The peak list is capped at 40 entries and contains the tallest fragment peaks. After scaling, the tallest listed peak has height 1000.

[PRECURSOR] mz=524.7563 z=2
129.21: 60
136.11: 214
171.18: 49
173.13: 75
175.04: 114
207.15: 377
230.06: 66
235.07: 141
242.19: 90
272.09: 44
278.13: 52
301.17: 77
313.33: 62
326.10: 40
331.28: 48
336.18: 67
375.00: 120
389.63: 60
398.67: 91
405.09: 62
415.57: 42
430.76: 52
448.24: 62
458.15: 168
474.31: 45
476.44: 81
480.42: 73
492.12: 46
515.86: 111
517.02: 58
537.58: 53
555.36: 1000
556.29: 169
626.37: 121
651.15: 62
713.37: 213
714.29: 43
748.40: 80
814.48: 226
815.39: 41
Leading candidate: AYTSAPGPER
Probability correct: 0.99
Alternatives: nothing close
Formula: C45H69N13O16; Theoretical neutral mass: 1047.4985 Da; Precursor mass error: -0.5 ppm; Matched intensity: 69%; Cleavages seen: 6 of 9; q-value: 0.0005; Neutral mass: 1047.498 Da; Stretches of unproven order: A1-Y2, G7-E9
Fragment ions: 555.36 -> y5 | 207.15 -> a2 | 814.48 -> y8 | 136.11 -> Y immonium | 713.37 -> y7 | 556.29 -> y5 isotope | 458.15 -> y4 | 235.07 -> b2 | 626.37 -> y6 | 175.04 -> y1 | 515.86 -> precursor-H2O++ | 398.67 -> y8-H2O++ | 336.18 -> b3 | 405.09 -> b4-H2O | 278.13 -> y5++ | 714.29 -> y7 isotope | 815.39 -> y8 isotope

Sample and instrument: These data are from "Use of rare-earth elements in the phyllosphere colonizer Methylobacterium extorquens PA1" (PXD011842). The sample was sourced from Methylorubrum extorquens PA1. Sample details: strain: PA1; material: bacterial cells; setting: in planta (Arabidopsis thaliana phyllosphere). Digested with trypsin. Run on Orbitrap Fusion, fragmented with HCD. MS2 resolution: low (0.5 m/z tolerance).